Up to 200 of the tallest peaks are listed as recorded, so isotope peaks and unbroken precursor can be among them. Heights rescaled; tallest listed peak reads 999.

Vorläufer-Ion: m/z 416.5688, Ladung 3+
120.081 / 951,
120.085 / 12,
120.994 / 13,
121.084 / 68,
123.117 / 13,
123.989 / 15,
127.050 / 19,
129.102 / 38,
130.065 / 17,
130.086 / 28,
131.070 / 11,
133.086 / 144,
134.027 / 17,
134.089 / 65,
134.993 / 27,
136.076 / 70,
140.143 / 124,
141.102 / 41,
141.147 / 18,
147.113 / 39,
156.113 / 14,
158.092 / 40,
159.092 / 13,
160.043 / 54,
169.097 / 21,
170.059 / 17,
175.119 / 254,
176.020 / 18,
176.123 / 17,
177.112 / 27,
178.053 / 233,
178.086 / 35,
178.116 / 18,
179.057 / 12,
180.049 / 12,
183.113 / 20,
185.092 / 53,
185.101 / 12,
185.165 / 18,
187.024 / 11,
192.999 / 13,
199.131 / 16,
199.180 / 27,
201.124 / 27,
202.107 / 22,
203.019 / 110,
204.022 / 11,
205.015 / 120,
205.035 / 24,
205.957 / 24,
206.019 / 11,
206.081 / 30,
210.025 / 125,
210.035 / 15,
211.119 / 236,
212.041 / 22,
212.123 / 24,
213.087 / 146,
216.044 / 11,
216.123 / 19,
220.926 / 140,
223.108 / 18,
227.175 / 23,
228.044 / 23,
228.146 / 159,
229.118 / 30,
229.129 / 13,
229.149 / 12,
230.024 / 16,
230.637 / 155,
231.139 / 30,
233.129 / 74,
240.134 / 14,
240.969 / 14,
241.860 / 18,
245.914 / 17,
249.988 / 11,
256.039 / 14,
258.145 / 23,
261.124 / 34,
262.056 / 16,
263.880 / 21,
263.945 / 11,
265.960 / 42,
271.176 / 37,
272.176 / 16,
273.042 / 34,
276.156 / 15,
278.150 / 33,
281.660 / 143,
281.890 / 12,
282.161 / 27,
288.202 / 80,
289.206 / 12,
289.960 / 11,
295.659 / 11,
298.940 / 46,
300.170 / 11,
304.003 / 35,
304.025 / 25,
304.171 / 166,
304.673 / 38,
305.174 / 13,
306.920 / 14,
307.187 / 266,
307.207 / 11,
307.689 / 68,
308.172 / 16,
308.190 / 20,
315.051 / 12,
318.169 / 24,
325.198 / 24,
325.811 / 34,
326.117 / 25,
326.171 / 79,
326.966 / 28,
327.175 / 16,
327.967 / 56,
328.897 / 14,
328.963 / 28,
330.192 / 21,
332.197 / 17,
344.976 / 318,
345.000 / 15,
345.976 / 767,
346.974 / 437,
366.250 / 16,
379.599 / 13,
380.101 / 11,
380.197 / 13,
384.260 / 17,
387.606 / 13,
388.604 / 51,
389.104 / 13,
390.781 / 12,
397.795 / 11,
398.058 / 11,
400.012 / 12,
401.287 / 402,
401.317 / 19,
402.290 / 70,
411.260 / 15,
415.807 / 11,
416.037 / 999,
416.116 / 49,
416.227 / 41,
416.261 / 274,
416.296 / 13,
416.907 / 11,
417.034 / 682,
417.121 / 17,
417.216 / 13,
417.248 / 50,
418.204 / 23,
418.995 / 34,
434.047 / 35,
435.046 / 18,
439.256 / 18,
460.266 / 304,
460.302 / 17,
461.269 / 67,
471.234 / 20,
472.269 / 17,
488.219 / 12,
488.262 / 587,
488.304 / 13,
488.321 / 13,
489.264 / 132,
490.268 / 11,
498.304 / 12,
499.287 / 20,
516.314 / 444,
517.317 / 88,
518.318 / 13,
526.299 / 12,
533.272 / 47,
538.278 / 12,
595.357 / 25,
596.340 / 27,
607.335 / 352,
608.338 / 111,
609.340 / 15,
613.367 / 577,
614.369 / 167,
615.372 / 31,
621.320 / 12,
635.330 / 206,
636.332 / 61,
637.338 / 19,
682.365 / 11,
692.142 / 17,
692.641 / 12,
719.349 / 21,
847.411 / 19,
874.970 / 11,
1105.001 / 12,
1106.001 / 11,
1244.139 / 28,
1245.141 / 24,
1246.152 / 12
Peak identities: 120.081 Imm-F | 488.262 b4 | 613.367 y5 | 516.314 y4 | 401.287 y3 | 607.335 a5 | 460.266 a4 | 307.187 y5++ | 175.119 y1 | 211.119 b2-NH3 | 635.330 b5 | 614.369 y5 M+1 | 228.146 b2 | 213.087 int. PD | 489.264 b4 M+1 | 608.338 a5 M+1 | 517.317 y4 M+1 | 288.202 y2 | 326.171 int. PDL | 233.129 int. PY-CO | 136.076 Imm-Y | 402.290 y3 M+1 | 307.689 y5++ M+1 | 121.084 Imm-F M+1 | 461.269 a4 M+1 | 636.332 b5 M+1 | 185.092 int. PD-CO | 158.092 y1-NH3 | 271.176 y2-NH3 | 261.124 int. PY | 615.372 y5 M+2 | 229.118 int. DL | 199.180 int. LL-CO | 201.124 int. DL-CO | 596.340 y5-NH3 | 595.357 y5-H2O | 318.169 b5++ | 212.123 b2-NH3 M+1 | 325.198 b3 | 227.175 int. LL | 471.234 b4-NH3 | 499.287 y4-NH3 | 308.190 y5++ M+2 | 847.411 b7 | 637.338 b5 M+2 | 439.256 int. PDLL | 384.260 y3-NH3 | 176.123 y1 M+1 | 327.175 int. PDL M+1 | 308.172 b3-NH3 | 609.340 a5 M+2 | 518.318 y4 M+2 | 289.206 y2 M+1 | 229.149 b2 M+1 | 498.304 y4-H2O | 490.268 b4 M+2
Possible identities:
1. ARPYFPDLLR | 99%
Chemical formula: C59H90N16O14; Calculated monoisotopic mass: 1246.6822 Da; Matched intensity: 47%; Organism: Homo sapiens; Measured neutral mass: 1246.685 Da; Order taken from the database: A1-R2

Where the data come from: Species sampled: Homo sapiens. Recorded for this sample: material: oocyte (single cell); time: metaphase II; treatment: in vivo maturation. Digested with trypsin. Instrument: Q Exactive HF, HCD.